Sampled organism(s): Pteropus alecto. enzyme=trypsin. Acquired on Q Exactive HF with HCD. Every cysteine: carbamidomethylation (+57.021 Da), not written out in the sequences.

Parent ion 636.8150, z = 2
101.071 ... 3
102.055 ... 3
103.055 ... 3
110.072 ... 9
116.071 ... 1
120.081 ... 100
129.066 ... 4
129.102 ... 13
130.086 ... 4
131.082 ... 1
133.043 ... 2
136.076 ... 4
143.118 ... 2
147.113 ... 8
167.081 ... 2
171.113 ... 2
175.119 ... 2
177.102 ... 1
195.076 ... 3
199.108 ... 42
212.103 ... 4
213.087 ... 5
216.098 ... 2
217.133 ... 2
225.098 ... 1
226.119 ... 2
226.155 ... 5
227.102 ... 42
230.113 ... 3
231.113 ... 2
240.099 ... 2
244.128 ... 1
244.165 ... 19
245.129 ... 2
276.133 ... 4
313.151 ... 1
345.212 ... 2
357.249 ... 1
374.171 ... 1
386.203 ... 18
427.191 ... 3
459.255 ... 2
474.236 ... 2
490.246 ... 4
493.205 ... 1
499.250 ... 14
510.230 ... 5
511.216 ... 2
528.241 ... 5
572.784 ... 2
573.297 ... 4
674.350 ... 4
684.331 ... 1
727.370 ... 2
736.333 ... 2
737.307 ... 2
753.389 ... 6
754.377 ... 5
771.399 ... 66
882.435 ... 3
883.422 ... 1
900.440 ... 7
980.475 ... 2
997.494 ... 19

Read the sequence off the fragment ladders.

From precursor m/z 636.8150 and charge 2+, the neutral mass comes to 1271.615 Da.

y series, read from the C-terminus, starting from water plus a proton (19.018):
y1 147.113: +128.095 = K
y2 244.165: +97.052 = P
y3 345.212: +101.047 = T
y4 459.255: +114.043 = N
y5 573.297: +114.042 = N
y6 674.350: +101.053 = T
y7 771.399: +97.049 = P
y8 900.440: +129.041 = E
y9 997.494: +97.054 = P
Taking the last y ion from MH+ leaves 275.13 = a gap that could be F + Q, or K + M(+15.99)

b ladder from the N-terminus, baseline proton = 1.007:
b? 129.066: +128.059 = a gap that could be Q, or A + G
b? 276.133: +147.067 = F

What the steps support is [gap 128.059]FPEPTNNTPK; they leave the rest open.

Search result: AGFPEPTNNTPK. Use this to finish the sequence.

128.059 Da is AG, whose residues add up to 128.059.
The whole peptide comes to 1271.615 Da, against 1271.615 measured.

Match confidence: firm, 99%
Interpreted peaks:
| m/z | ion |
|---|---|
| 101.071 | a2 |
| 102.055 | imm E |
| 120.081 | imm F |
| 129.066 | b2 |
| 129.102 | y1-18 |
| 130.086 | y1-17 |
| 147.113 | y1 |
| 171.113 | internal PT-28 |
| 199.108 | internal PT |
| 216.098 | internal TN |
| 217.133 | internal FP-28 |
| 226.155 | y2-18 |
| 227.102 | internal PE |
| 244.165 | y2 |
| 245.129 | internal FP |
| 276.133 | b3 |
| 313.151 | internal PTN |
| 345.212 | y3 |
| 374.171 | internal FPE |
| 386.203 | y7^2+ |
| 427.191 | internal PTNN |
| 459.255 | y4 |
| 490.246 | y9-18^2+ |
| 499.250 | y9^2+ |
| 528.241 | internal PTNNT |
| 572.784 | y10^2+ |
| 573.297 | y5 |
| 674.350 | y6 |
| 753.389 | y7-18 |
| 754.377 | y7-17 |
| 771.399 | y7 |
| 882.435 | y8-18 |
| 883.422 | y8-17 |
| 900.440 | y8 |
| 980.475 | y9-17 |
| 997.494 | y9 |